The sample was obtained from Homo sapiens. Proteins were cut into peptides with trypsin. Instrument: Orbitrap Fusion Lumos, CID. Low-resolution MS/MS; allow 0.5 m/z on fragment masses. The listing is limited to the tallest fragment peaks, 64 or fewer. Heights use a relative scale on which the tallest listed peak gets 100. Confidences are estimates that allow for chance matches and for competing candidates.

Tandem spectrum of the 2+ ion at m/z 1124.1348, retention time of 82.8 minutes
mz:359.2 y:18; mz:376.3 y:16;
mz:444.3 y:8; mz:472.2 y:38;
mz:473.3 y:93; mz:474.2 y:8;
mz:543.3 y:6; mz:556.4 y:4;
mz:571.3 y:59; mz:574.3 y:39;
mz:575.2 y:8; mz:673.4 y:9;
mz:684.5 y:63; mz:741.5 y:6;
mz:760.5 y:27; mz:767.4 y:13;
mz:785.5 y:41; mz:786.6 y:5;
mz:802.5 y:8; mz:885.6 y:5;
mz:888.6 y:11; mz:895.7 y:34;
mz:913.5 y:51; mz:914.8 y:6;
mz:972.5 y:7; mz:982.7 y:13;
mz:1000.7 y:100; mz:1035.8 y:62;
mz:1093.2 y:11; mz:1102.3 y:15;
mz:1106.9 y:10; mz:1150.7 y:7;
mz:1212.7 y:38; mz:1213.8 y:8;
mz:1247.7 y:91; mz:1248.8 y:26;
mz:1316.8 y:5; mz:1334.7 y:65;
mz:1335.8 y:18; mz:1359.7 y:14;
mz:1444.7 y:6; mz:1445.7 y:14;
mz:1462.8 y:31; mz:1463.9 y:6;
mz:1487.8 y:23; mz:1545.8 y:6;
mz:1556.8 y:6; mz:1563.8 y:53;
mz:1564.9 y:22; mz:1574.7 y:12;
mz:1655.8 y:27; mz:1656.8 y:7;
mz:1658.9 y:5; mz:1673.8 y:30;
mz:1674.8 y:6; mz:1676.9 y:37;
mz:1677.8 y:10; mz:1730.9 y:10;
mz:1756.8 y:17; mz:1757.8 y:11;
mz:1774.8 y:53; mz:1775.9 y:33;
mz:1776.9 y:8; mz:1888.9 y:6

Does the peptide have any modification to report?
Yes. Present: a TMT 6/10/11-plex tag on the N-terminus and a TMT 6/10/11-plex tag on K16.

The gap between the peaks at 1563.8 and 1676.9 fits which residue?
Difference 113.1, in line with leucine or isoleucine (L/I) (residue mass 113.1).

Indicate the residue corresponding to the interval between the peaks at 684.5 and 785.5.
Subtraction gives 101.0, which matches the residue mass of threonine (T) (101.0).

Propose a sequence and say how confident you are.
(+229.16)-EIVLTQSPDFQSVTPK(+229.16) (99%)

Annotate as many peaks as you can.
376.3,y1
473.3,y2
574.3,y3
673.4,y4
760.5,y5
888.6,y6
1150.7,y8
1247.7,y9
1334.7,y10
1462.8,y11
1563.8,y12
1676.9,y13
1888.9,y15
359.2,b1
472.2,b2
571.3,b3
684.5,b4
785.5,b5
913.5,b6
1000.7,b7
1212.7,b9
1359.7,b10
1487.8,b11
1574.7,b12
1673.8,b13
1774.8,b14
556.4,y3-H2O
1316.8,y10-H2O
1444.7,y11-H2O
1445.7,y11-NH3
1545.8,y12-H2O
1658.9,y13-H2O
767.4,b5-H2O
1556.8,b12-H2O
1655.8,b13-H2O
1756.8,b14-H2O
444.3,a2
543.3,a3
885.6,a6
972.5,a7
474.2,y2 M+1
575.2,y3 M+1
786.6,b5 M+1
1213.8,b9 M+1
1248.8,y9 M+1
1335.8,y10 M+1
1463.9,y11 M+1
1564.9,y12 M+1
1674.8,b13 M+1
1677.8,y13 M+1
1757.8,b14-H2O M+1